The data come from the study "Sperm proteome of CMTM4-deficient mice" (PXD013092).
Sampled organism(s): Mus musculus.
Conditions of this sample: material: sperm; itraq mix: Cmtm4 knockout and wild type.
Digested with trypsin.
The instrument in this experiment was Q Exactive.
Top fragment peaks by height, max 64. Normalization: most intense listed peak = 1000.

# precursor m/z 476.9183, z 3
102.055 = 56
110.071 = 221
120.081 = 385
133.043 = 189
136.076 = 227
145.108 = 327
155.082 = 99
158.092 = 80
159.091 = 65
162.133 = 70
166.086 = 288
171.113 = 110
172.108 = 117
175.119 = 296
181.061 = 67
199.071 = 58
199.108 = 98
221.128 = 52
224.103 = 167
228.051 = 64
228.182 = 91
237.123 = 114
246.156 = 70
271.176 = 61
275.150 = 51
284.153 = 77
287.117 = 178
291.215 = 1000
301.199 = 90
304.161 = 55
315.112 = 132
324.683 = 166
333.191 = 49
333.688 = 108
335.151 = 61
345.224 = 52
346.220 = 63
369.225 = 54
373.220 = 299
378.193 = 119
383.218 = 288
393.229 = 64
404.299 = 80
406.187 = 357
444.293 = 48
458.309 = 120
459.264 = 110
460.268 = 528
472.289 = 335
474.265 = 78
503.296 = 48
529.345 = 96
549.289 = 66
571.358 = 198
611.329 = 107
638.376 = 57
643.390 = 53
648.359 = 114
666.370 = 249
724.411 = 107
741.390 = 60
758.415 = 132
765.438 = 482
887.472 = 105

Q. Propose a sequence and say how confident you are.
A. (+144.10)-THPSVVPGC(+57.02)IAF
How sure: 0.99

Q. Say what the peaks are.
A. 110.07 [immonium H]; 120.08 [immonium F]; 133.04 [immonium C(cam)]; 145.11 [tag ion]; 166.09 [y1]; 237.12 [y2]; 246.16 [b1]; 275.15 [b4-18^2+]; 284.15 [b4^2+]; 315.11 [internal PGC(+57.02)]; 324.68 [b5-18^2+]; 333.69 [b5^2+]; 383.22 [b2]; 549.29 [b4-18]; 638.38 [a5]; 648.36 [b5-18]; 666.37 [b5]; 765.44 [b6]